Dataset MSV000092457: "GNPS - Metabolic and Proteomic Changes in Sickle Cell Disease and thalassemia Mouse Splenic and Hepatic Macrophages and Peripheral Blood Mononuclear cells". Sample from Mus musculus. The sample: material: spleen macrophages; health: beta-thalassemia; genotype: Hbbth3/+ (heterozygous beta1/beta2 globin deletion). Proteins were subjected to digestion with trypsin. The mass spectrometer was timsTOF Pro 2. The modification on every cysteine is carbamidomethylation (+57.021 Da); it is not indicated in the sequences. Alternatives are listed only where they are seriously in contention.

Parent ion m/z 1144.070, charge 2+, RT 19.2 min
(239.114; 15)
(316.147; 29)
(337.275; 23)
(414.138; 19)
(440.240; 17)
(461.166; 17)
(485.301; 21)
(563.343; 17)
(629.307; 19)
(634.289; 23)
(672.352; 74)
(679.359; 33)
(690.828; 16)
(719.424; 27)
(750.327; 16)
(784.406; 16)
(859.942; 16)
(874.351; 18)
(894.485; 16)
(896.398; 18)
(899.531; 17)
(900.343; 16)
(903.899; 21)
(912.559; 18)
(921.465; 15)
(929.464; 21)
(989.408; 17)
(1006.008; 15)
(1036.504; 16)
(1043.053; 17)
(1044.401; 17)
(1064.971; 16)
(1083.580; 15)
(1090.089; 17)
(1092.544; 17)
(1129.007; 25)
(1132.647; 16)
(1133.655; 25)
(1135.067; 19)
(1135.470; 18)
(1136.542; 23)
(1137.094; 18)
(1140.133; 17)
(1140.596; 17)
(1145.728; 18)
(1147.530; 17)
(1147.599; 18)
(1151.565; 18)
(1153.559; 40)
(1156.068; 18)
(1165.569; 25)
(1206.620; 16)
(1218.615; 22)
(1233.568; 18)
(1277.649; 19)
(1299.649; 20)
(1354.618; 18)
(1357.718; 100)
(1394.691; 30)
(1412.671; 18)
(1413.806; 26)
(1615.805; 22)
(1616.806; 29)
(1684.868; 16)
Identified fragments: y16 (1615.805); y20²⁺ (1043.053); b3 +SDI (316.147); b6 +LKD (672.352); b11 (1153.559); b13 +NS (1354.618); y18-NH3²⁺ (921.465); b11-NH3 (1136.542); prec-H2O²⁺ (1135.067); y16 13C (1616.806)
Interpretation: SDILKDPPSEANSIQSANATTK (confidence 60%)
Neutral mass: 2286.125 Da